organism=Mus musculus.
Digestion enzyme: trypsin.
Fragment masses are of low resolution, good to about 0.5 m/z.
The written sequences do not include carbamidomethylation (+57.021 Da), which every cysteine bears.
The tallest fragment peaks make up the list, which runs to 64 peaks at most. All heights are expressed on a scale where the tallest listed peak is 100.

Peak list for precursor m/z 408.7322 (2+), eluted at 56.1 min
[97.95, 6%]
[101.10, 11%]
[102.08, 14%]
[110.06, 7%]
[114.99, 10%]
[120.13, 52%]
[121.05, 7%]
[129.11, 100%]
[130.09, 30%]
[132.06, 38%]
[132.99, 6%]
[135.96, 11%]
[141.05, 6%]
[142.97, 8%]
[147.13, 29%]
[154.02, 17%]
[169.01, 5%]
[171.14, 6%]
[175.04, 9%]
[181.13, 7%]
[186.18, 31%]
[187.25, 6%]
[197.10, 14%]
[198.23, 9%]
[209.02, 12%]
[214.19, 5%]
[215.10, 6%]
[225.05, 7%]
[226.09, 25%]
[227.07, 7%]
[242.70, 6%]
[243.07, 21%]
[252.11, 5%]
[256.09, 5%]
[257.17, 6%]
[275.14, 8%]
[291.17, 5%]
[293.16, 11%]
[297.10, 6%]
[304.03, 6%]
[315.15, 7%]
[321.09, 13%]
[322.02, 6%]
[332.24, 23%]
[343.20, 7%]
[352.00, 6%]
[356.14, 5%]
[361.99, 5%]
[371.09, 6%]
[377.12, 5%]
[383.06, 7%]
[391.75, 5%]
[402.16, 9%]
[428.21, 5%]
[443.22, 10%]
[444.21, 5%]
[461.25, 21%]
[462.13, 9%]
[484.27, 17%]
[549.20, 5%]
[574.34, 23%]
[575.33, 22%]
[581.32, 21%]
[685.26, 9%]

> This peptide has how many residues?
9 residues in total.

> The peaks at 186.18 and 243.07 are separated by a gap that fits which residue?
The difference is 56.89, which corresponds to glycine (G), residue mass 57.02.

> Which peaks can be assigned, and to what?
y1 +K 147.13
y3 +GA 275.14
y4 +G 332.24
y5 +E 461.25
y6 +I 574.34
b2 +KG 186.18
b3 +G 243.07
y1-H2O 129.11
y3-H2O 257.17
y4-NH3 315.15
y5-H2O 443.22
b2-NH3 169.01
b3-H2O 225.05
b3-NH3 226.09
b7-H2O 581.32
a1 101.10
a3 215.10
y5 isotope 462.13

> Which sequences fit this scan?
1. KGGIEGGAK (98%)

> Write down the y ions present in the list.
y1, y3, y4, y5 and y6.

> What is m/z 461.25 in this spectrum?
The ion y5 gives the peak at m/z 461.25; it corresponds to the last 5 residues (EGGAK), charge 1+.

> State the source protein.
UPF0415 protein C7orf25 homolog (Q91WD4), residues 29 to 37 (shared; other genes: 1).